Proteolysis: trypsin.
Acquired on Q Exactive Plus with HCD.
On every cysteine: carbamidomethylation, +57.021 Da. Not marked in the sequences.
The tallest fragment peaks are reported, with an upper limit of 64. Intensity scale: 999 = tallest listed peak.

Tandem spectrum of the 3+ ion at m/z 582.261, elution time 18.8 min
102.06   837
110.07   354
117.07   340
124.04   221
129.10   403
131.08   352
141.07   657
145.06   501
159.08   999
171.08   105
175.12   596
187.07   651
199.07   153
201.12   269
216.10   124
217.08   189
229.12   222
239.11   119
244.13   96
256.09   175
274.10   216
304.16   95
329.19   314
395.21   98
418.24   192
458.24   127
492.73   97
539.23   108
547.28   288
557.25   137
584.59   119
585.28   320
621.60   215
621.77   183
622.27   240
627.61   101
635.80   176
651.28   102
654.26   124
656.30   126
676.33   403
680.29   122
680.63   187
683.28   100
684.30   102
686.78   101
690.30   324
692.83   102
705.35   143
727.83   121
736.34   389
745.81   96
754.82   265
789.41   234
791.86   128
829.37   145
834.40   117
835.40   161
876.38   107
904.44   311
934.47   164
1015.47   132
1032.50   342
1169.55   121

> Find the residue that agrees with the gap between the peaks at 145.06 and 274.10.
The two peaks differ by 129.04; this matches glutamate (E), residue mass 129.04.

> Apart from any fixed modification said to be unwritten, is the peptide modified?
No.

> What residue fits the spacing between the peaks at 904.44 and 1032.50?
Gap of 128.06 observed, consistent with residue mass 128.06 for glutamine (Q).

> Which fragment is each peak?
175.12 → y1 +R
418.24 → y3 +KD
547.28 → y4 +E
676.33 → y5 +E
789.41 → y6 +I
395.21 → y6^2+
904.44 → y7 +D
1032.50 → y8 +Q
1169.55 → y9 +H
585.28 → y9^2+
635.80 → y10^2+ +T
692.83 → y11^2+ +N
736.34 → y12^2+ +S
829.37 → y14^2+ +GE
145.06 → b2 +SG
274.10 → b3 +E
1015.47 → y8-NH3
727.83 → y12-NH3^2+
791.86 → y13-H2O^2+
256.09 → b3-H2O
117.07 → a2
102.06 → imm(E)
110.07 → imm(H)

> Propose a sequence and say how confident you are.
SGESNTHQDIEEKDR
ID confidence: 0.99

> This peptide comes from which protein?
ATP-dependent clpX-like chaperone, mitochondrial (CLPX, O76031), residues 463 to 477.